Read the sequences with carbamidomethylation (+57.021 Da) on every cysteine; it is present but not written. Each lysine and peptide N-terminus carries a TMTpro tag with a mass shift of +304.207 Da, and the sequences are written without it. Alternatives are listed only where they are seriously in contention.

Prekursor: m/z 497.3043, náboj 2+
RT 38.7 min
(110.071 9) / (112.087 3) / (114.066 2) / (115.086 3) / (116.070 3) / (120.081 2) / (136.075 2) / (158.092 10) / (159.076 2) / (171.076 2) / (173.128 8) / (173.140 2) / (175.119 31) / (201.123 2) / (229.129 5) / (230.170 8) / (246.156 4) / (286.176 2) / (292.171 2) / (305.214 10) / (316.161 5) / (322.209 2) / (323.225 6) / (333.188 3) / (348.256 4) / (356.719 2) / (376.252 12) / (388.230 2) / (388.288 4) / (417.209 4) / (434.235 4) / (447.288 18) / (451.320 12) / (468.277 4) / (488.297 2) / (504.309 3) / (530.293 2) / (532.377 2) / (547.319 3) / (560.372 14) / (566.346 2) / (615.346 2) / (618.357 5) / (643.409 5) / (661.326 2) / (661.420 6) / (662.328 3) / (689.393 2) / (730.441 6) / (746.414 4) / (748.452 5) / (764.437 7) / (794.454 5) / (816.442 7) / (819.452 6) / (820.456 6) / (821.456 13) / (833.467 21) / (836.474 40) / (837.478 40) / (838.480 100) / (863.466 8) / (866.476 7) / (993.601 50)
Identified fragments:
175.119  y1 +R
246.156  y2 +A
333.188  y3 +S
434.235  y4 +T
547.319  y5 +L
618.357  y6 +A
376.252  b1 +A
447.288  b2 +A
560.372  b3 +L
661.420  b4 +T
748.452  b5 +S
158.092  y1-NH3
229.129  y2-NH3
316.161  y3-NH3
417.209  y4-NH3
530.293  y5-NH3
643.409  b4-H2O
730.441  b5-H2O
348.256  a1
532.377  a3
488.297  p-H2O++
993.601  p
286.176  internal ALT
112.087  imm R-NH3
305.214  cleaved tag
Best hit: AALTSAR, probability 0.99
Formula: C36[13C]7H77N11[15N]2O13; Monoisotopic mass: 992.5939 Da; Precursor mass error: +0.1 ppm; Intensity explained: 37%; Bond coverage: 6 of 6; From protein: 26S proteasome non-ATPase regulatory subunit 11 (Psmd11, Q8BG32); Precursor neutral mass: 992.594 Da; Order taken from the database: none

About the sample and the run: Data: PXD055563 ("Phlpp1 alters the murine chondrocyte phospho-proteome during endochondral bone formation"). Origin (species): Mus musculus. Sample conditions: material: chondrocytes; extract: total protein (unenriched); fraction: 05. Protein digestion was performed with trypsin. Spectra from Orbitrap Fusion Lumos.